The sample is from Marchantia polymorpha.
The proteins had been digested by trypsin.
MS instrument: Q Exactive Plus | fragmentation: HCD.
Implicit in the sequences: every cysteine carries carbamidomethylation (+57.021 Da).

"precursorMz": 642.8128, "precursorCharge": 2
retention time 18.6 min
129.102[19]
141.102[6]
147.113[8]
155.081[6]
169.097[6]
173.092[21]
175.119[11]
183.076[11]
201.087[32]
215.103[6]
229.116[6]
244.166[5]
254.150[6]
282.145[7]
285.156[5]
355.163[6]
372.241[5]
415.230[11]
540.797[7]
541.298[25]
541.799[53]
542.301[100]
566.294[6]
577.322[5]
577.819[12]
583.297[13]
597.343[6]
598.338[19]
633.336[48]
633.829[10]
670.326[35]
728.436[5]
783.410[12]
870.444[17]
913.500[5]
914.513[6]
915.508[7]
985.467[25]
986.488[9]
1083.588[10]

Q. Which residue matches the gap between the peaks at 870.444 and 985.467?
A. Subtraction gives 115.023, which matches the residue mass of aspartate (D) (115.027).

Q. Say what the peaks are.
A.
129.102: y1-H2O
147.113: y1
173.092: a2
183.076: b2-H2O
201.087: b2
282.145: b3-H2O
583.297: y6
670.326: y7
783.410: y8
870.444: y9
985.467: y10

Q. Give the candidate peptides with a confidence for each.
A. {"EAVDSLSGNGHAK": "99%"}

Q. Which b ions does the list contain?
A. b2.

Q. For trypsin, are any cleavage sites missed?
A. No.

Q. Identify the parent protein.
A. PH domain-containing protein (Mp_3g16960, A0AAF6B1M9), residues 148 to 160 (shared; other genes: 1).

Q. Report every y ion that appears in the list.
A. y1, y6, y7, y8, y9 and y10.